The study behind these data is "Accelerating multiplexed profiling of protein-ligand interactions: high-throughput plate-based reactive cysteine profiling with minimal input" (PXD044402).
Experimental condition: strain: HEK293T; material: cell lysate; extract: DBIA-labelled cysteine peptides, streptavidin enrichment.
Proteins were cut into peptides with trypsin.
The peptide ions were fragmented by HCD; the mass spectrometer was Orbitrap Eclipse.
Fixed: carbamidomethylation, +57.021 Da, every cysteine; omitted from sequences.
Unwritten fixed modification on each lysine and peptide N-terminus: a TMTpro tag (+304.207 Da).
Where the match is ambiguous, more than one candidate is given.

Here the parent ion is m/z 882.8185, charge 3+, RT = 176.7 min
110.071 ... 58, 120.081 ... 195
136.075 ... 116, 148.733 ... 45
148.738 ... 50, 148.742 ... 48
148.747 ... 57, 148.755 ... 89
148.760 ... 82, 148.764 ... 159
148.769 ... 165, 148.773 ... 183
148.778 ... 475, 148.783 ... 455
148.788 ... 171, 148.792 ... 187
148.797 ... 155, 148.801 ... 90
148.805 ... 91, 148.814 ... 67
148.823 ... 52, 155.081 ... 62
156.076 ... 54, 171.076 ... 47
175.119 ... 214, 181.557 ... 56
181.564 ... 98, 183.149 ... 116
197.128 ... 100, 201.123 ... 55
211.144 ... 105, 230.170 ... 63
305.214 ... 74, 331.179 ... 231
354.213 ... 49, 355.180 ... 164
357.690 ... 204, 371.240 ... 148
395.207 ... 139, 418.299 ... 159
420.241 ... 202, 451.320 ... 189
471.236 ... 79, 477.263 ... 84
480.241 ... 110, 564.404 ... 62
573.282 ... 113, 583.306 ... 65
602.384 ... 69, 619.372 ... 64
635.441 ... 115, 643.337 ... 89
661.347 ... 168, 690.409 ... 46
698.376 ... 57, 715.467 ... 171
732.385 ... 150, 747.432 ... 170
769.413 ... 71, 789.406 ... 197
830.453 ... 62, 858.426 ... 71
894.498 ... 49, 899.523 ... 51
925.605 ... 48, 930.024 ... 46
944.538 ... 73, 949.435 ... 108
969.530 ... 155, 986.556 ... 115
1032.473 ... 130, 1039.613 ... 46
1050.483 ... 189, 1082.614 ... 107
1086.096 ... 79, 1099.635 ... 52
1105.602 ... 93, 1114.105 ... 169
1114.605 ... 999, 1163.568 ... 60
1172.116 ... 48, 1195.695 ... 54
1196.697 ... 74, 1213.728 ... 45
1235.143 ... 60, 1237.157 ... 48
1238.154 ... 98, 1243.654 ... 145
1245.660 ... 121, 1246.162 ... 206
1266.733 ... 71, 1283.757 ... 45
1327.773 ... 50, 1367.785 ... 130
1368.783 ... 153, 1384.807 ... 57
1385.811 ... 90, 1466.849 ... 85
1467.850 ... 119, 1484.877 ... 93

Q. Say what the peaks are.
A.
* 175.119 = y1 +R
* 371.240 = y3 +PV
* 899.523 = y8
* 986.556 = y9 +S
* 1099.635 = y10 +L
* 1283.757 = y12 +AL
* 1384.807 = y13 +T
* 1114.105 = y22++
* 420.241 = b1 +D
* 477.263 = b2 +G
* 661.347 = b4 +PS
* 732.385 = b5 +A
* 789.406 = b6 +G
* 949.435 = b7 +C
* 1050.483 = b8 +T
* 1163.568 = b9 +I
* 354.213 = y3-NH3
* 698.376 = y6-NH3
* 769.413 = y7-NH3
* 969.530 = y9-NH3
* 1082.614 = y10-NH3
* 1195.695 = y11-NH3
* 1266.733 = y12-NH3
* 1367.785 = y13-NH3
* 1466.849 = y14-NH3
* 1105.602 = y22-NH3++
* 643.337 = b4-H2O
* 1032.473 = b8-H2O
* 305.214 = whole tag
* 1196.697 = y11-NH3 13C
* 1368.783 = y13-NH3 13C
* 1385.811 = y13 13C
* 1467.850 = y14-NH3 13C

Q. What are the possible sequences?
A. {"DGPSAGCTIVTALLSLAMGRPVR": "confident, 99%"}

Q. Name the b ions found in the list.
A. b1, b2, b4, b5, b6, b7, b8 and b9.

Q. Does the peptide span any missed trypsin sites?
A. No, none.

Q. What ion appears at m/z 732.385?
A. The ion b5 gives the peak at m/z 732.385; it corresponds to the first 5 residues (DGPSA), charge 1+.